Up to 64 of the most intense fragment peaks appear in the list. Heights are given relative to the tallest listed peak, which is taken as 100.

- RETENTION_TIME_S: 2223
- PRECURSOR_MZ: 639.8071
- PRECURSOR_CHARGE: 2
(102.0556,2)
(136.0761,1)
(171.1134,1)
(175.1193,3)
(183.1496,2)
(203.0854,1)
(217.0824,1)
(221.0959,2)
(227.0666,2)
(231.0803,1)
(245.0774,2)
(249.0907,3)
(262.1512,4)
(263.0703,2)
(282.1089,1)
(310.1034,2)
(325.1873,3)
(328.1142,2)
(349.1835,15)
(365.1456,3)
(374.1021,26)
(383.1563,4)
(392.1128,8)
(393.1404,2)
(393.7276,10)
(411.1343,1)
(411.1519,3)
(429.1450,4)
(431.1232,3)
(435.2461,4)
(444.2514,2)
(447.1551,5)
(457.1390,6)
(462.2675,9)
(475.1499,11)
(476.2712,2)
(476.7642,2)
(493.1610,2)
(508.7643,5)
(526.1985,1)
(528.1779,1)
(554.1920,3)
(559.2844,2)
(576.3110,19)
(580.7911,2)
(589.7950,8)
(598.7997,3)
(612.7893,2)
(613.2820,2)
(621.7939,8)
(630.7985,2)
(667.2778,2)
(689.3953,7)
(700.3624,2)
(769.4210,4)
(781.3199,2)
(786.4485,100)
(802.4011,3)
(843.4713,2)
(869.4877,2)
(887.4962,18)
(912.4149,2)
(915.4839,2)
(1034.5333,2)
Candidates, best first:
1) EDM[Oxidation]TPLNLSSR - secure
Molecular formula: C51H87N15O21S; Theoretical neutral mass: 1277.5922 Da; Precursor mass error: +5.8 ppm; Bonds covered: 9 of 10; Measured neutral mass: 1277.600 Da; Residues the ladder does not order: E1-D2
What each peak is: a1 = 102.06; y1 = 175.12; a2 = 217.08; internal M[Oxidation]T-CO = 221.10; b2-H2O = 227.07; internal M[Oxidation]T-H2O = 231.08; b2 = 245.08; internal M[Oxidation]T = 249.09; y2 = 262.15; internal DM[Oxidation] = 263.07; internal PLN = 325.19; b3-CH4SO = 328.11; y3 = 349.18; b3-H2O = 374.10; b3 = 392.11; y7^2+ = 393.73; y8-H2O^2+ = 435.25; y8^2+ = 444.25; y4 = 462.27; b4-H2O = 475.15; b4 = 493.16; y9-H2O^2+ = 508.76; y5-NH3 = 559.28; y5 = 576.31; prec-H2O^2+ = 630.80; y6 = 689.40; y7-NH3 = 769.42; y7 = 786.45; y8-H2O = 869.49; y8 = 887.50; b8-H2O = 912.41; y9 = 1034.53

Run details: Source organism: Homo sapiens. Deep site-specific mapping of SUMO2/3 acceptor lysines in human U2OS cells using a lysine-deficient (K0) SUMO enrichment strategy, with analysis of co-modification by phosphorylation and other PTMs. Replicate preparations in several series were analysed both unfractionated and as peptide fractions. Recorded for this sample: strain: U2OS; material: cells; method: Q Exactive HF; fraction: F1. The proteins were cleaved with trypsin. Fragmentation | HCD.